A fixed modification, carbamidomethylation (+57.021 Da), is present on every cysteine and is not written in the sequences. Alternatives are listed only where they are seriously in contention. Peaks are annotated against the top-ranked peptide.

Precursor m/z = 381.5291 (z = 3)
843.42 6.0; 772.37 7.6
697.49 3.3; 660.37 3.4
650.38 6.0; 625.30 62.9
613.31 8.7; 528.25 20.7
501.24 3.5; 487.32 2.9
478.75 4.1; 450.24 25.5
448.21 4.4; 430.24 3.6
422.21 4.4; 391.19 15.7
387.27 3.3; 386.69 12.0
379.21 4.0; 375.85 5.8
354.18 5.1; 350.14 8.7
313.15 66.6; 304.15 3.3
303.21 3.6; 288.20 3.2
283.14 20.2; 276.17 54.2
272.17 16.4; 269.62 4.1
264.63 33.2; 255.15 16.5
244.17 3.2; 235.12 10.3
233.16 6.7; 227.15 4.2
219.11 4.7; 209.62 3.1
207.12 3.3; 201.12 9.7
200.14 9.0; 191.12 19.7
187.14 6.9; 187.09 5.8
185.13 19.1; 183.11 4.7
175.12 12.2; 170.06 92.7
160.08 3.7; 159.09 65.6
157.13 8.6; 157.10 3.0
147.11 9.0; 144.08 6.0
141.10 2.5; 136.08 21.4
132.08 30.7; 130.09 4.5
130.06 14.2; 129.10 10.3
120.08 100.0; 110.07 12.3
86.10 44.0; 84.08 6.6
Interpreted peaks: 175.12 is y1 | 276.17 is y2 | 391.19 is y3 | 528.25 is y4 | 264.63 is y4^2 | 625.30 is y5 | 313.15 is y5^2 | 772.37 is y6 | 386.69 is y6^2 | 422.21 is y7^2 | 478.75 is y8^2 | 304.15 is y5-H2O^2 | 272.17 is a2 | 375.85 is prec-NH3^3 | 157.13 is int. LA-CO | 185.13 is int. LA | 191.12 is int. AF-CO | 207.12 is int. PH-CO | 219.11 is int. AF | 235.12 is int. PH | 350.14 is int. PHD | 86.10 is imm L/I | 110.07 is imm H | 120.08 is imm F | 159.09 is imm W
Candidates:
1. WLAFPHDTR | 0.99
Chemical formula: C54H75N15O13; Calculated mass: 1141.5669 Da; Bond coverage: 8 of 8

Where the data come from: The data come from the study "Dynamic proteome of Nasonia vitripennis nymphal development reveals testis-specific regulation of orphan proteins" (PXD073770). In terms of species, the sample is from Nasonia vitripennis. Digestion was done with trypsin. Instrument of acquisition: Q Exactive HF.